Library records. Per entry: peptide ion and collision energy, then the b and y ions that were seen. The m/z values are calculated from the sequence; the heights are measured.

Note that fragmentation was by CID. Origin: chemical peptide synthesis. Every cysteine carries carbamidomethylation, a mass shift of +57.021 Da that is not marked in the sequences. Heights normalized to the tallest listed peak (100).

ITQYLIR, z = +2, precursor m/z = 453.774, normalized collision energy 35
175.119 8 y1
215.139 27 b2
288.203 14 y2
343.198 5 b3
346.708 24 y5^2+
397.232 13 y6^2+
401.287 13 y3
506.261 7 b4
564.350 47 y4
619.345 9 b5
692.409 100 y5
732.429 8 b6
793.457 20 y6

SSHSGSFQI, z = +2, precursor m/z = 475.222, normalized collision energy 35
175.071 1 b2
260.160 9 y2
312.130 3 b3
345.646 3 b7^2+
388.190 4 y7^2+
399.162 3 b4
407.229 4 y3
409.675 100 b8^2+
456.184 2 b5
494.261 1 y4
543.216 7 b6
551.282 1 y5
638.314 2 y6
690.284 23 b7
775.373 1 y7
818.343 42 b8
862.405 1 y8

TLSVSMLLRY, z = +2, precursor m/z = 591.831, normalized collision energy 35
182.081 9 y1
215.139 17 b2
302.171 7 b3
338.182 22 y2
348.199 1 y5^2+
401.239 11 b4
441.249 1 y7^2+
451.266 18 y3
484.765 9 y8^2+
501.294 83 b9^2+
541.307 5 y9^2+
564.350 40 y4
619.312 4 b6
695.391 34 y5
732.396 4 b7
782.423 100 y6
845.480 6 b8
881.491 14 y7
968.523 70 y8
1001.581 20 b9
1081.607 1 y9